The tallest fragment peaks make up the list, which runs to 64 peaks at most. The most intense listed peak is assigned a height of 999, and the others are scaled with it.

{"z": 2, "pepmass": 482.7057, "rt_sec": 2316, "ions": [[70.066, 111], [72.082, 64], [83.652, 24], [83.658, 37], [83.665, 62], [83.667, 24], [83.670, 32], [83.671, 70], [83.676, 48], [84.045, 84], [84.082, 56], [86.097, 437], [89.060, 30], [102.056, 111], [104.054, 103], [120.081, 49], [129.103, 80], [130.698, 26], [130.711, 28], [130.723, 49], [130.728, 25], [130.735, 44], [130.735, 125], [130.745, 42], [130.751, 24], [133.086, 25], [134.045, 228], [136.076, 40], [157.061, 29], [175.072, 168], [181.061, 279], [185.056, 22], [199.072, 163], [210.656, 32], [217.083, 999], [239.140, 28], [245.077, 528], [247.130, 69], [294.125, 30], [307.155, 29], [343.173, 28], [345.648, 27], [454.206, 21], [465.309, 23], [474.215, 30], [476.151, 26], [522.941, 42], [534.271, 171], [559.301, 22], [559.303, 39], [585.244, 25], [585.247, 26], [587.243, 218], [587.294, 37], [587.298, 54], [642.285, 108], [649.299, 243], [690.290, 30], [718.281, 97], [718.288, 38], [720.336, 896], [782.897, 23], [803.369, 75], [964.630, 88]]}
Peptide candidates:
  DEADRMLD | 80%
  DEADRMID | 20%
These differ only by I and L, which have the same mass.
Peak labels for the first candidate:
mz,ion
217.083,a2+
720.336,y6+
245.077,b2+
86.097,L/I immonium
649.299,y5+
134.045,y1+
587.243,b5+
534.271,y4+
102.056,E immonium
104.054,M immonium
718.281,b6+
84.045,E-H2O immonium
247.130,y2+
294.125,b5++
474.215,ADRM internal
690.290,a6+
343.173,ADR internal

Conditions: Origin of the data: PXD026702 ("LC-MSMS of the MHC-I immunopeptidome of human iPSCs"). The sample originates from Homo sapiens. Digestion: none; peptides measured without protease treatment. What were the spectra measured on? Q Exactive HF.